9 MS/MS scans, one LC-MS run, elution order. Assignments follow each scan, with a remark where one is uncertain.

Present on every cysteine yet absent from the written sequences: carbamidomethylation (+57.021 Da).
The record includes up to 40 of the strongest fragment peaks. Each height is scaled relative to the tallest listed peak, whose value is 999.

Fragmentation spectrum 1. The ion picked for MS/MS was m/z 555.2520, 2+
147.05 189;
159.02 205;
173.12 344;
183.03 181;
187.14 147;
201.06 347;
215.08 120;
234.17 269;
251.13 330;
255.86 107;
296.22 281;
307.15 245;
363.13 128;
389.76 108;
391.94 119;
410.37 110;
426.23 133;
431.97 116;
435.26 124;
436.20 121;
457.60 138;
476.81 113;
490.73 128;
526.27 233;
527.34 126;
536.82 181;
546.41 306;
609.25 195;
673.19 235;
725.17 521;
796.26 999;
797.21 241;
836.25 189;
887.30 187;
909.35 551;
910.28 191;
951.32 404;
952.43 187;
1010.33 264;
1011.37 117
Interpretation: VTLACQ(deam)ECK, high
Modified residues: deamidation on Q6; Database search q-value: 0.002
Ions assigned: y1 (147.05) | a2 (173.12) | b2-H2O (183.03) | b2 (201.06) | b3-H2O (296.22) | y2 (307.15) | y5++ (363.13) | y6-H2O++ (389.76) | precursor-H2O++ (546.41) | y5 (725.17) | y6 (796.26) | y6 M+1 (797.21) | y7 (909.35) | y7 M+1 (910.28) | y8 (1010.33) | y8 M+1 (1011.37)

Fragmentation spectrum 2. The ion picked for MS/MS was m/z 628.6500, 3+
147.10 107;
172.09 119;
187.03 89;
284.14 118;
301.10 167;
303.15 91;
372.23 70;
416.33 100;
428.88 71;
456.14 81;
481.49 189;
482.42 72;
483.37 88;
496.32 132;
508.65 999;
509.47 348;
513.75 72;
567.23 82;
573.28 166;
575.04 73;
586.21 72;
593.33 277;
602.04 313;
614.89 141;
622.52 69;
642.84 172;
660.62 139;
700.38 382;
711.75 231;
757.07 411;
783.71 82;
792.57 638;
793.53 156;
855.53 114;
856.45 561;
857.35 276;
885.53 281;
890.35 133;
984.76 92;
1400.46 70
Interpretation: NGEAINN(deam)GEKPVDELGVK, low; NGEAIN(deam)NGEKPVDELGVK, low
Ions assigned, taking the likeliest candidate: y1 (147.10) | b2 (172.09) | b3-NH3 (284.14) | b3 (301.10) | y3 (303.15) | b4 (372.23) | y4 (416.33) | y8++ (428.88) | y11++ (586.21) | y13++ (700.38) | y14++ (757.07) | y15++ (792.57) | y8 (856.45) | y8 M+1 (857.35) | y17++ (885.53)

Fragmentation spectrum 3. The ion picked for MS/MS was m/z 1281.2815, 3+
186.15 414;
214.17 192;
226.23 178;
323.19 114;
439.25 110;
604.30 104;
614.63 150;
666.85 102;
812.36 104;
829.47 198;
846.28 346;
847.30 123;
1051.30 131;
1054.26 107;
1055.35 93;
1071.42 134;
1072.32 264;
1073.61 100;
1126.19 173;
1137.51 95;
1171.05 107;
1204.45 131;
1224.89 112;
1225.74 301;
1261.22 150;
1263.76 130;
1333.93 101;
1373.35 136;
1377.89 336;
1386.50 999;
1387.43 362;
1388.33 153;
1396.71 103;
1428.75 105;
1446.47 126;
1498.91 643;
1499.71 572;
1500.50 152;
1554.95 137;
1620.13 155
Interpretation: NVSSDTNQPQPPQPTPKPTPNPKPQDGPTEQTGQFS, fairly high
Modified residues: none; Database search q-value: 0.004; Cleavage: one end was not made by the enzyme
Ions assigned: a2 (186.15) | b2 (214.17) | b6 (604.30) | b8 (846.28) | b8 M+1 (847.30) | y10 (1051.30) | b10-NH3 (1054.26) | b10 (1071.42) | y21++ (1126.19) | y23++ (1224.89) | y26++ (1386.50) | y28++ (1498.91) | y30++ (1620.13)

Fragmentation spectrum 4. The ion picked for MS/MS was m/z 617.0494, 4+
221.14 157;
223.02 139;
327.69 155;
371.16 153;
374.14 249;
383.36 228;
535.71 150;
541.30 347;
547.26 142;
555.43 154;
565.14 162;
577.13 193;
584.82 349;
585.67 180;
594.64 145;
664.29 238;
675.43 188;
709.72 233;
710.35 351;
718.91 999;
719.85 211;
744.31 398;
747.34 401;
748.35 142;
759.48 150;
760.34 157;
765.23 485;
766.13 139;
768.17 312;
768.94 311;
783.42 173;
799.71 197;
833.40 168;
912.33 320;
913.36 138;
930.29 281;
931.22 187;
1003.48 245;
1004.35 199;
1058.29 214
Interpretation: ETGHTGVTFVSYQEGKPIYHTN, fairly high
Modified residues: none; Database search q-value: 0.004; Cleavage: one end was not made by the enzyme
Ions assigned: y3 (371.16) | b6-H2O (565.14) | b7-H2O (664.29) | y11++ (675.43) | y12++ (718.91) | y6 (744.31) | b8-H2O (765.23) | b8-H2O M+1 (766.13) | y13++ (768.17) | b8 (783.42) | b9-H2O or y8-NH3 (912.33) | b9 (930.29) | b9 M+1 (931.22) | y9 (1058.29)

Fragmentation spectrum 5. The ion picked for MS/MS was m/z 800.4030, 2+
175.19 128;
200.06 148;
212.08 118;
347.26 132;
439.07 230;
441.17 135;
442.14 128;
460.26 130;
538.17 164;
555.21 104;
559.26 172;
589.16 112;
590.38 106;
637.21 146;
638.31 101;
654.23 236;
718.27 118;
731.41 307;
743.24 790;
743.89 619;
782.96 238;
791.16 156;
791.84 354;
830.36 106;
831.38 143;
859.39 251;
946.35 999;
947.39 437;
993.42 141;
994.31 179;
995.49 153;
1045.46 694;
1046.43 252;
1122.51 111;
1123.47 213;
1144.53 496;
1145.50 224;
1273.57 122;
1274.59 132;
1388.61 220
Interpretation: NPN(deam)EVVSQGDVITAR, fairly high
Modified residues: deamidation on N3; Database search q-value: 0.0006
Ions assigned: y1 (175.19) | b2 (212.08) | y3 (347.26) | b4-NH3 (439.07) | y4 (460.26) | b5-NH3 (538.17) | b5 (555.21) | y5 (559.26) | b6-NH3 (637.21) | b6 (654.23) | y7 (731.41) | y14++ (743.24) | precursor-H2O++ (791.16) | y8 (859.39) | y9 (946.35) | y9 M+1 (947.39) | y10 (1045.46) | y10 M+1 (1046.43) | b11-H2O (1122.51) | b11-NH3 (1123.47) | y11 (1144.53) | y11 M+1 (1145.50) | y12 (1273.57) | y13 (1388.61)

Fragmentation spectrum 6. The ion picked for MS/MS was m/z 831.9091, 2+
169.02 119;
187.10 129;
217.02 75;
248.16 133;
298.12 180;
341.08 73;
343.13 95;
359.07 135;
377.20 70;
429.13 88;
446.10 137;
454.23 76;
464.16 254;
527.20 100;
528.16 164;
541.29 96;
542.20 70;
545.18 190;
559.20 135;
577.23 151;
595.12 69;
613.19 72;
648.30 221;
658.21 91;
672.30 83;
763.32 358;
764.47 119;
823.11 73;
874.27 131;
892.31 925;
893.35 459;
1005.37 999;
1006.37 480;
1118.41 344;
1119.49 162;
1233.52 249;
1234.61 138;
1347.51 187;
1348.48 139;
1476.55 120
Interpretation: VSENDLIEDALSETK, high
Modified residues: none; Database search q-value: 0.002; Cleavage: one end was not made by the enzyme
Ions assigned: b2-H2O (169.02) | b2 (187.10) | y2 (248.16) | b3-H2O (298.12) | y3-H2O (359.07) | y3 (377.20) | y4-H2O (446.10) | y4 (464.16) | b5-H2O (527.20) | b5-NH3 (528.16) | b5 (545.18) | y5-H2O (559.20) | y5 (577.23) | y6 (648.30) | b6 (658.21) | y7 (763.32) | y7 M+1 (764.47) | precursor-H2O++ (823.11) | y8-H2O (874.27) | y8 (892.31) | y8 M+1 (893.35) | y9 (1005.37) | y9 M+1 (1006.37) | y10 (1118.41) | y10 M+1 (1119.49) | y11 (1233.52) | y11 M+1 (1234.61) | y12 (1347.51) | y12 M+1 (1348.48) | y13 (1476.55)

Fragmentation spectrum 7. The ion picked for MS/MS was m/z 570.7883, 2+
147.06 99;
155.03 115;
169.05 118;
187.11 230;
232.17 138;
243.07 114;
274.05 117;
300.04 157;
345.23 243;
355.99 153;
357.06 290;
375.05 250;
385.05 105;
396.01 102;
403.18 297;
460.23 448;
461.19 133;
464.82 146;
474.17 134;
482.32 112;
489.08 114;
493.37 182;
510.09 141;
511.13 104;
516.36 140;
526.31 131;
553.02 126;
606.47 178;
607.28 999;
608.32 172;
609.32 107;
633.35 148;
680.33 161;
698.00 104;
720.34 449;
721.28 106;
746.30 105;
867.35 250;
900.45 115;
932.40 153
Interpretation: EGSFLFN(deam)LGR, high
Modified residues: deamidation on N7; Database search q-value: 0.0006
Ions assigned: b2-H2O (169.05) | b2 (187.11) | y2 (232.17) | b3 (274.05) | y3 (345.23) | b4-H2O (403.18) | y4 (460.23) | y4 M+1 (461.19) | y5 (607.28) | y5 M+1 (608.32) | y6 (720.34) | y6 M+1 (721.28) | y7 (867.35)

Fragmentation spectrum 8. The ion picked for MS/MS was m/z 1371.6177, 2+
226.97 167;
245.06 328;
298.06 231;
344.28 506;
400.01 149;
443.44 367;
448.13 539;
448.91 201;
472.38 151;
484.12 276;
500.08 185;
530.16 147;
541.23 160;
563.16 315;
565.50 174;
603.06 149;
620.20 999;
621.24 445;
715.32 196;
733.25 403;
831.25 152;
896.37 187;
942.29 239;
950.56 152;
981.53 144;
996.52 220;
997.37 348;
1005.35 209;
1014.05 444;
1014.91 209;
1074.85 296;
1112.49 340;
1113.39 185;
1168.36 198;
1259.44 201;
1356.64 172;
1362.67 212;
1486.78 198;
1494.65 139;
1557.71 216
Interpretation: EDVVSADPEGWALNM(ox)DTYIGN(deam)GPFK, fairly high
Modified residues: oxidation on M15 and deamidation on N21; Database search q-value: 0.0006
Ions assigned: b2-H2O (226.97) | b2 (245.06) | y4 (448.13) | b5 (530.16) | y5 (563.16) | y6 (620.20) | y6 M+1 (621.24) | y7-H2O (715.32) | y7 (733.25) | y8 (896.37) | b9 (942.29) | y9 (997.37) | y18++ (1014.05) | y10 (1112.49) | y10 M+1 (1113.39) | b11-NH3 (1168.36) | y11 (1259.44) | precursor-H2O++ (1362.67) | y13 (1486.78) | y14 (1557.71)

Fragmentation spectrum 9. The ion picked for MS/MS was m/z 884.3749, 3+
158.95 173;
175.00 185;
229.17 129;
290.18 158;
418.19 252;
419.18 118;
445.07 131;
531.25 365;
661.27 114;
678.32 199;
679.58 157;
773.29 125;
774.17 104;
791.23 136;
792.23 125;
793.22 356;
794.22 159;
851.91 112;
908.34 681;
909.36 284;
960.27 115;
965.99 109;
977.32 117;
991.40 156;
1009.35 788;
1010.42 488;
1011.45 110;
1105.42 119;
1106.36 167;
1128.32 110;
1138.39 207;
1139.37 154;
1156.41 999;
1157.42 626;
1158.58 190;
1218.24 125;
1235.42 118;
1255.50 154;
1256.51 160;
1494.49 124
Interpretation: LDDENGFWEECVFTDDFLQDR picked at isotope +1, high
Modified residues: only the fixed ones; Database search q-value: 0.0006
Ions assigned: imm(W) (158.95) | y1 (175.00) | b2 (229.17) | y2 (290.18) | y3 (418.19) | y4 (531.25) | y5-NH3 (661.27) | y5 (678.32) | b7-H2O or y12++ (773.29) | b7 (791.23) | y6 (793.22) | y6 M+1 (794.22) | y7 (908.34) | y7 M+1 (909.36) | b8-NH3 (960.27) | b8 (977.32) | y8-H2O (991.40) | y8 (1009.35) | y8 M+1 (1010.42) | b9 (1106.36) | y9-H2O (1138.39) | y9-H2O M+1 (1139.37) | y9 (1156.41) | y9 M+1 (1157.42) | b10 (1235.42) | y10 (1255.50) | b12 (1494.49)

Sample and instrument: Taxonomy: Filifactor alocis. The study compares the whole proteomes of a Filifactor alocis reference strain and nine clinical oral isolates by label-free quantification, in triplicate cultures per strain. Strains carrying the RTX toxin gene ftxA are compared with strains lacking it. Plate-grown cells (FAA, anaerobic, 3 days) suspended in PBS, digested with PreOmics iST kit; nano-LC C18 (EASY-Spray) 110 min gradient, Orbitrap Fusion DDA, HCD ion trap MS/MS; pooled reference sample for Progenesis label-free quantification. Recorded for this sample: material: cells; medium: fastidious anaerobe agar; time: 3 days; extract: tryptic digest (PreOmics iST). The peptides come from proteins digested with trypsin. Measured on Orbitrap Fusion (HCD). MS2 resolution: low (0.5 m/z tolerance).